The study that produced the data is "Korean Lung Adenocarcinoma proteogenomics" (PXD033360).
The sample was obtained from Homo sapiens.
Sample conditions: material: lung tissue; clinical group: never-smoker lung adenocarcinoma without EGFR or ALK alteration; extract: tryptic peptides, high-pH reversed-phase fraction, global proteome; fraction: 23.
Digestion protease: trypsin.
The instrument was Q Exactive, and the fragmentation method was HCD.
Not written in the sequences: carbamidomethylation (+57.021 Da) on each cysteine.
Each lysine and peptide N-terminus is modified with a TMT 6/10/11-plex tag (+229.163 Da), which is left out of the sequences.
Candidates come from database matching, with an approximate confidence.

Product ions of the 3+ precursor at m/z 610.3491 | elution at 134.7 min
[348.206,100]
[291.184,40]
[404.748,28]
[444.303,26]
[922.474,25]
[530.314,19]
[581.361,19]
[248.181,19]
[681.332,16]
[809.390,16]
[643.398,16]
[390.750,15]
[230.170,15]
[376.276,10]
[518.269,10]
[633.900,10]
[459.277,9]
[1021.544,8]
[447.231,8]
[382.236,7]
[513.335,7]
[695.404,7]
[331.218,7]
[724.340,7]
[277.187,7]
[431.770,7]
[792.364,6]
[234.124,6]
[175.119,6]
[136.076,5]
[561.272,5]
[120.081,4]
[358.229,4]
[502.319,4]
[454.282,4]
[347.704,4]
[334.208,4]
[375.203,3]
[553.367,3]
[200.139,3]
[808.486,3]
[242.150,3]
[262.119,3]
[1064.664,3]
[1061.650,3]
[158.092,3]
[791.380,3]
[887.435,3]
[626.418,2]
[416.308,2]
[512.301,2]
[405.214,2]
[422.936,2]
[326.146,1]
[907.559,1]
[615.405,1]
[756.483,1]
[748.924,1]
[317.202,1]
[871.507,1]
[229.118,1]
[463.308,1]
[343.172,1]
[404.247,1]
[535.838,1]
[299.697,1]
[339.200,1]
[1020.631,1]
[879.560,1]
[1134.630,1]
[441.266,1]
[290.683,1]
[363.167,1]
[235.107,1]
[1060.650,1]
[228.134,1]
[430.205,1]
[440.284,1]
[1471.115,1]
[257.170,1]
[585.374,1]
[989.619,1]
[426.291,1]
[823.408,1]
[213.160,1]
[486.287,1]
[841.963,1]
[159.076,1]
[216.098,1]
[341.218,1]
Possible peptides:
  TLHNLVIQYASQGR (high)
PTMs: only the fixed ones | Theoretical neutral mass: 1828.0158 Da | Cleavages seen: 11 of 13 | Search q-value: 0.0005
Marked peaks: 175.119 -> y1; 447.231 -> y4; 518.269 -> y5; 681.332 -> y6; 809.390 -> y7; 922.474 -> y8; 1021.544 -> y9; 1134.630 -> y10; 331.218 -> b1; 444.303 -> b2; 581.361 -> b3; 291.184 -> b3++; 695.404 -> b4; 348.206 -> b4++; 808.486 -> b5; 404.748 -> b5++; 907.559 -> b6; 454.282 -> b6++; 158.092 -> y1-NH3; 343.172 -> y3-NH3; 430.205 -> y4-NH3; 791.380 -> y7-H2O; 792.364 -> y7-NH3; 426.291 -> b2-H2O; 339.200 -> b4-H2O++; 416.308 -> a2; 553.367 -> a3; 879.560 -> a6; 159.076 -> internal AS; 200.139 -> internal NL-CO; 213.160 -> internal LV; 216.098 -> internal SQ; 228.134 -> internal NL; 235.107 -> internal YA; 242.150 -> internal IQ; 341.218 -> internal VIQ; 363.167 -> internal QYA; 405.214 -> internal IQY; 440.284 -> internal NLVI; 136.076 -> Y immonium; 230.170 -> tag ion